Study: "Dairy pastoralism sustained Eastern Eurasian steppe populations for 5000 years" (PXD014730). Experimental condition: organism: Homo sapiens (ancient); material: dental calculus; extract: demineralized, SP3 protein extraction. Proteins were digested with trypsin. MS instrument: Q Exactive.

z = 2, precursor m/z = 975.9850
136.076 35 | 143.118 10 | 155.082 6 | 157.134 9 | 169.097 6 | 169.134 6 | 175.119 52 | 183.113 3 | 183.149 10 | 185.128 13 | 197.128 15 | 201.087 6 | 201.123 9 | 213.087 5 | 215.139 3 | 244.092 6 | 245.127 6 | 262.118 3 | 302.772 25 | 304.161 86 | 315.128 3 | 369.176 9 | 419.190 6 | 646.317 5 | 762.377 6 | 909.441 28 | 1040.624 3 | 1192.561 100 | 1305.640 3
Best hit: ALFNEALPADFPFVN[+0.9840]ER
Conf.: 99%
Close rivals: none
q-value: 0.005
Matched peaks: [(157.134, "a2"), (169.097, "internal PA"), (175.119, "y1"), (185.128, "b2"), (201.087, "internal EA"), (244.092, "internal NE"), (245.127, "internal FP"), (262.118, "internal FN"), (304.161, "y2"), (315.128, "internal NEA"), (419.190, "y3"), (646.317, "b6"), (762.377, "y6"), (909.441, "y7"), (1192.561, "y10"), (1305.640, "y11")]